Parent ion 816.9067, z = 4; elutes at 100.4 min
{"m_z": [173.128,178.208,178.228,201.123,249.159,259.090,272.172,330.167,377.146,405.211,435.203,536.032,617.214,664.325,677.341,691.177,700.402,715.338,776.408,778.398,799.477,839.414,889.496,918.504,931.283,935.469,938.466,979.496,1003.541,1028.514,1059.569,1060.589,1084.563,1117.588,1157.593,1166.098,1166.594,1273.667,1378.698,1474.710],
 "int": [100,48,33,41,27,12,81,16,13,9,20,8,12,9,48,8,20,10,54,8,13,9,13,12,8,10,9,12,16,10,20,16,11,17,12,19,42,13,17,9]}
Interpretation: SLEEFNDVYLVTHLMGADLNNIVK(gg)C(cam)QK
Confidence: probable, 90%
Modified residues: a diglycine remnant of ubiquitin on K24 and carbamidomethylation on C25
Chemical formula: C142H226N38O46S2
Theoretical neutral mass: 3263.5955 Da
Error: +0.7 ppm
Explained intensity: 49%
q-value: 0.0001
Taxon: Homo sapiens
Peak assignments: 435.203 is y3 +C(cam)QK, 677.341 is y4 +K(gg), 776.408 is y5 +V, 889.496 is y6 +I, 1003.541 is y7 +N, 1117.588 is y8 +N, 1084.563 is y18++, 1166.098 is y19++ +Y, 201.123 is b2 +SL, 330.167 is b3 +E, 1157.593 is y19-NH3++, 173.128 is a2, 377.146 is internal FND, 1166.594 is y19++ M+1

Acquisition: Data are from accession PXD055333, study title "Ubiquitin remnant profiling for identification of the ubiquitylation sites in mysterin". The sample material stems from Homo sapiens. Sample details: strain: HEK293T; material: cells; genotype: mysterin RING finger and RZ finger mutant (H4014N/H4509A) overexpression; extract: K-ε-GG ubiquitin remnant peptide enrichment. Proteins were proteolysed with trypsin. Recorded with HCD fragmentation (instrument: Orbitrap Fusion Lumos).